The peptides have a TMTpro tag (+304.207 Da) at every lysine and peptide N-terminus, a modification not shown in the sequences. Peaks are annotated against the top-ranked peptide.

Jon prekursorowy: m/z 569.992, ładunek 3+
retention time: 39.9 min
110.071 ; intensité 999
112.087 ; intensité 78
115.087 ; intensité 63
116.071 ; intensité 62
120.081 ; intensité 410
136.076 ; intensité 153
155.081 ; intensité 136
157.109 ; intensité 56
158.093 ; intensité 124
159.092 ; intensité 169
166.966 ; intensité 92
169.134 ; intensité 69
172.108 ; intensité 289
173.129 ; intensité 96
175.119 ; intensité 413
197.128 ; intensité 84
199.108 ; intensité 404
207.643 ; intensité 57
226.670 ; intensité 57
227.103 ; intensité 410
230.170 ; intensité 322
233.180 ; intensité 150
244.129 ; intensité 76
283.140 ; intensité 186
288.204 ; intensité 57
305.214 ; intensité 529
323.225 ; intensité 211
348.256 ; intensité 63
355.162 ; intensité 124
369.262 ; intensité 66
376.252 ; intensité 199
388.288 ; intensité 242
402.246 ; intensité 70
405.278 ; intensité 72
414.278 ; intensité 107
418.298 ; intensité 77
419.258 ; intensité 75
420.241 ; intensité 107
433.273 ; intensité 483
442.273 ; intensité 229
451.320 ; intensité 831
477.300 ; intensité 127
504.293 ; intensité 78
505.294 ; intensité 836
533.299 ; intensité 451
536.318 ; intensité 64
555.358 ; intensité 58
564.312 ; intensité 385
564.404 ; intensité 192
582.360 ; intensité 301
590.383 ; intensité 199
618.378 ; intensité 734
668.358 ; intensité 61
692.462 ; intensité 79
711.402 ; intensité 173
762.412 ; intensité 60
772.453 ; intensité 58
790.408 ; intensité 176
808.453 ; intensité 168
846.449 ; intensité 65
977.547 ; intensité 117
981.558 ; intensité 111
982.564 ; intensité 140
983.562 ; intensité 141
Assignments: int. PGQ at 283.140 | intact tag at 305.214 | a1 at 348.256 | int. QPE at 355.162 | b1 at 376.252 | y1 at 451.320 | a2 at 477.300 | b2 at 505.294 | precursor-NH3^3+ at 564.312 | y2 at 582.360 | a3 at 590.383 | b3 at 618.378 | y3 at 711.402 | b5 at 772.453 | y4 at 808.453
Top candidate: AELPGQPEMK (confidence 0.99)
Modifications: only the fixed ones | Chemical formula: C63[13C]14H128N14[15N]4O22S | Calculated mass: 1706.9522 Da | Explained intensity: 37% | Precursor neutral mass: 1706.954 Da

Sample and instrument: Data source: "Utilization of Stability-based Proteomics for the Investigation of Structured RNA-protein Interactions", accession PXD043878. Biological source: Homo sapiens. The sample: strain: LNCaP; material: nuclear lysate. Enzyme: trypsin. Peptides were fragmented with HCD and the spectra were recorded on Orbitrap Exploris 480.